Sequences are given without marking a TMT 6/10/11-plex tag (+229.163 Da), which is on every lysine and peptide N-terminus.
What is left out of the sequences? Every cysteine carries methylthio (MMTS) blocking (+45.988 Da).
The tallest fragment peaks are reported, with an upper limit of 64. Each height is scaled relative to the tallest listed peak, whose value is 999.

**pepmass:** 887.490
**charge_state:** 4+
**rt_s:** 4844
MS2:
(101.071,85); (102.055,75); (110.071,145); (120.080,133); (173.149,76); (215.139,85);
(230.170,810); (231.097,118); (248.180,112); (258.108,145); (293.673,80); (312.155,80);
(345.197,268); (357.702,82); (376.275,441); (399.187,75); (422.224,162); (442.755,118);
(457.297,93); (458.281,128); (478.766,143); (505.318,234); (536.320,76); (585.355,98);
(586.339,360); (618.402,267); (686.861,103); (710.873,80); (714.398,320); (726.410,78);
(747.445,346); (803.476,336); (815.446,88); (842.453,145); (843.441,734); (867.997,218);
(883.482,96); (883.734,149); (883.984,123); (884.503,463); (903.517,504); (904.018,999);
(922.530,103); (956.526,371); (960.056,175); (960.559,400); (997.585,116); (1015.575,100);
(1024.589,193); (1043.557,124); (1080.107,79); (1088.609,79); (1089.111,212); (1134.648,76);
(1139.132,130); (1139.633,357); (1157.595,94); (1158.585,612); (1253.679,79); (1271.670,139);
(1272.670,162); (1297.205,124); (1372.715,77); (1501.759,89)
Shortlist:
- NLQQEISDLTEQIAEGGKHIHELEK (confidence 95%)
- NLQEQISDLTEQIAEGGKHIHELEK (confidence 5%)
Chemical formula: C146[13C]12H259N38[15N]3O50 | Calculated mass: 3545.9298 Da | Matched intensity: 51% | Bonds covered: 17 of 24 | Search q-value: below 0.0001 | Neutral mass: 3545.931 Da
Assignments (first sequence): {"y12++ isotope": 904.018, "whole tag": 230.170, "y12++": 903.517, "y5": 884.503, "y1": 376.275, "y13++ isotope": 960.559, "y4": 747.445, "y10++": 803.476, "y3": 618.402, "y2": 505.318, "y11++": 867.997, "y13++": 960.056, "internal AEG": 258.108, "immonium H": 110.071, "b5": 842.453, "y16++": 1139.132, "y5++": 442.755, "y6": 997.585, "y14-NH3++": 1015.575, "b3": 585.355, "b8": 1157.595, "b2": 457.297, "immonium Q": 101.071, "y15++": 1088.609, "y7": 1134.648, "immonium E": 102.055}

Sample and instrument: Derived from Mus musculus. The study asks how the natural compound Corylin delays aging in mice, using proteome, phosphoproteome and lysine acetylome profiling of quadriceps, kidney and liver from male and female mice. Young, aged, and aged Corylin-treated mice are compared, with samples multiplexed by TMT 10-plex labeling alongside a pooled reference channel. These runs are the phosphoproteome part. Sample conditions: strain: C57BL/6J; material: quadriceps muscle; extract: TiO2 phosphopeptide enrichment (acetyl-lysine flow-through); sex: female; mixed groups: young, aged, aged + Corylin, pooled reference. Digestion protease: trypsin. MS instrument: Orbitrap Fusion Lumos.